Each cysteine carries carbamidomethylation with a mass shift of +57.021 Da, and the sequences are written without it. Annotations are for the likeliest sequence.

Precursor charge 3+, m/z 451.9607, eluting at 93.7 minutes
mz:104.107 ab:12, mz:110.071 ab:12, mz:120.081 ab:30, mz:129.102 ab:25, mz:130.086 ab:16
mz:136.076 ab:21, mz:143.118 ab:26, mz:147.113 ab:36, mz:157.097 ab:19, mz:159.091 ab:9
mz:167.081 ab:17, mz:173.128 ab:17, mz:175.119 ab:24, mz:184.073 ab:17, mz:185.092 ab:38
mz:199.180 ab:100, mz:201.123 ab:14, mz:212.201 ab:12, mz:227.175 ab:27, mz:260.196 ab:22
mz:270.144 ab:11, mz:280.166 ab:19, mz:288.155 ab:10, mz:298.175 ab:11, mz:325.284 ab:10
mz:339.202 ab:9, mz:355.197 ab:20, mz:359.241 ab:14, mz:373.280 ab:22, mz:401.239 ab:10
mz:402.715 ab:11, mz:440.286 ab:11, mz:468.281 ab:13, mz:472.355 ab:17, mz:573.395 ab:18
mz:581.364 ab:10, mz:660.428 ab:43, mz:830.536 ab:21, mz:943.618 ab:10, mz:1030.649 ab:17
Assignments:
- a2, 199.180
- y6, 660.428
- internal PS, 185.092
- y1, 147.113
- b2, 227.175
- y1-H2O, 129.102
- y2, 260.196
- y3, 373.280
- y8, 830.536
- internal PSIG, 355.197
- internal PS-CO, 157.097
- internal LPS-H2O, 280.166
- y5, 573.395
- internal SI-CO, 173.128
- internal PS-H2O, 167.081
- y10, 1030.649
- y1-NH3, 130.086
- internal SI, 201.123
- internal PSIGL, 468.281
- internal STV-H2O, 270.144
- internal LPS, 298.175
- internal STV, 288.155
- y9, 943.618
- internal LSTV, 401.239
- b6, 581.364
Best candidate: LLPSIGLSTVLLK
Estimated probability: 99%
Alternatives: none
Monoisotopic mass: 1352.8643 Da
Mass error: -3.0 ppm
Share of listed intensity explained: 71%
Bond coverage: 10 of 12
Taxon: Homo sapiens
Order not fixed by the main ion series: T9-V10

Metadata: Sample organism: Homo sapiens. Sample conditions: material: saliva; clinical group: healthy; fraction: 8. The sample was digested using trypsin. Note that fragmentation was by HCD.